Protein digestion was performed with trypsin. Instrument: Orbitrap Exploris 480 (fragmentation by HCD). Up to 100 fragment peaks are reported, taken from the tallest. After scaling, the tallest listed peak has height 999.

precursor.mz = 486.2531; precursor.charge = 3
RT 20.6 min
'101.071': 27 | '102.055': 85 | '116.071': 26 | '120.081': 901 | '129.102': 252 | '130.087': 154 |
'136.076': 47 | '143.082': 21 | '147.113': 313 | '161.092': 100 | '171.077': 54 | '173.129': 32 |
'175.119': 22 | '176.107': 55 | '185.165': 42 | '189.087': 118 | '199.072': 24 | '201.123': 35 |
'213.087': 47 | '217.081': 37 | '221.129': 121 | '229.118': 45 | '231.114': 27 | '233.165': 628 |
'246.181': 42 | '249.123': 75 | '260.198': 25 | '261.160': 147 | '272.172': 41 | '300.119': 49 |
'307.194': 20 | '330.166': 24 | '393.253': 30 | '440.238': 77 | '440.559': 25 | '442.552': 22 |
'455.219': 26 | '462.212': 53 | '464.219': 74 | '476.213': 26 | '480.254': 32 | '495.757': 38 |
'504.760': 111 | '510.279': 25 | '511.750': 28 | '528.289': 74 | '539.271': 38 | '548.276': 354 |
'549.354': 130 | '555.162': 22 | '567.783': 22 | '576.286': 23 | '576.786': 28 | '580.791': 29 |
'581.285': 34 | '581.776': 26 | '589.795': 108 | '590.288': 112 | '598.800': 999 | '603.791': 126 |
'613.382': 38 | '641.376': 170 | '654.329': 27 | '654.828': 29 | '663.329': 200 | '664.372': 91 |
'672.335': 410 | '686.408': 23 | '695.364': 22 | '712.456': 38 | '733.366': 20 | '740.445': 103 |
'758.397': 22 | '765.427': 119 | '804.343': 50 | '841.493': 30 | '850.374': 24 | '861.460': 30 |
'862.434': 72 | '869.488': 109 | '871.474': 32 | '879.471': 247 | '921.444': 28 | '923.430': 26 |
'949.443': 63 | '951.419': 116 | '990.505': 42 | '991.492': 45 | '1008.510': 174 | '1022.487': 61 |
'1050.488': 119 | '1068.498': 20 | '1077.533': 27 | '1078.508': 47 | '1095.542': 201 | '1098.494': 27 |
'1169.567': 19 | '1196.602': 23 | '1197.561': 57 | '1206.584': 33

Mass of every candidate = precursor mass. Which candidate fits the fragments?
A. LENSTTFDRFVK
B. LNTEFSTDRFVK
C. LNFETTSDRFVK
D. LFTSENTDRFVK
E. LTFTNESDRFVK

Option: D; peptide: LFTSENTDRFVK.

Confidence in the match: confident
Interpreted peaks:
- 598.800: y10(2+)
- 120.081: immonium F
- 233.165: a2
- 672.335: y11(2+)
- 548.276: y9(2+)
- 147.113: y1
- 129.102: y1-18
- 879.471: y7
- 1095.542: y9
- 663.329: y11-18(2+)
- 1008.510: y8
- 130.087: y1-17
- 261.160: b2
- 549.354: y4
- 221.129: int FT-28
- 765.427: y6
- 189.087: int TS
- 590.288: y10-17(2+)
- 504.760: y8(2+)
- 589.795: y10-18(2+)
- 161.092: int TS-28
- 102.055: immonium E
- 440.238: y7(2+)
- 249.123: int FT
- 171.077: int TS-18
- 1078.508: y9-17
- 991.492: y8-17
- 246.181: y2
- 990.505: y8-18
- 495.757: y8-18(2+)
- 539.271: y9-18(2+)
- 217.081: int SE
- 480.254: parent-18(3+)
- 861.460: y7-18
- 393.253: y3
- 1077.533: y9-18
- 231.114: int FT-18
- 199.072: int SE-18
- 1196.602: y10